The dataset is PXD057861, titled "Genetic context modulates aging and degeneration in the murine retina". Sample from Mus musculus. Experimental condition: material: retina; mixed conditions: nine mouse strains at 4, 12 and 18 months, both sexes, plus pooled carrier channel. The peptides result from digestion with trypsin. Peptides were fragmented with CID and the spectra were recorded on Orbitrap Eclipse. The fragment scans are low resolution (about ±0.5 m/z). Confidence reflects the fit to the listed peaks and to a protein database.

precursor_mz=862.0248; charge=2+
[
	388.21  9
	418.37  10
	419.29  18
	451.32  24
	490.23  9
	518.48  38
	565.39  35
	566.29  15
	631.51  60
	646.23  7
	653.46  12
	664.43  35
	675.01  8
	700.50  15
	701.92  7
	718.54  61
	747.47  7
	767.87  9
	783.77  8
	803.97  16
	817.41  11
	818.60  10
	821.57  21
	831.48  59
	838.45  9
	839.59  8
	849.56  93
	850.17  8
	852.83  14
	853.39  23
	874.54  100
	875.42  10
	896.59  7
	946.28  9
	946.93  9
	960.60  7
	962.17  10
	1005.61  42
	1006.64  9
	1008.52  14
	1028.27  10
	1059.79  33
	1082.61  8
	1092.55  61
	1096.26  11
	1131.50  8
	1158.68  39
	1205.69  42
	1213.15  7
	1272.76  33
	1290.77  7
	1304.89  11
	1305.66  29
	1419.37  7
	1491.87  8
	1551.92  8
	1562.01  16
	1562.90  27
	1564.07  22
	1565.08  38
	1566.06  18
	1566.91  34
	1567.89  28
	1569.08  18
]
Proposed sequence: (+304.21)-NVLSMPIVNK(+304.21)
Confidence in the match: 99%
Modified residues: a TMTpro tag on the N-terminus and a TMTpro tag on K10 | Monoisotopic mass: 1722.0359 Da | Order taken from the database: P6-I7
Fragment assignments: 451.32 -> y1, 565.39 -> y2, 664.43 -> y3, 874.54 -> y5, 1005.61 -> y6, 1092.55 -> y7, 1205.69 -> y8, 1304.89 -> y9, 419.29 -> b1, 518.48 -> b2, 631.51 -> b3, 718.54 -> b4, 849.56 -> b5, 1158.68 -> b8, 1272.76 -> b9, 700.50 -> b4-H2O, 831.48 -> b5-H2O, 490.23 -> a2, 566.29 -> y2 13C, 875.42 -> y5 13C, 1006.64 -> y6 13C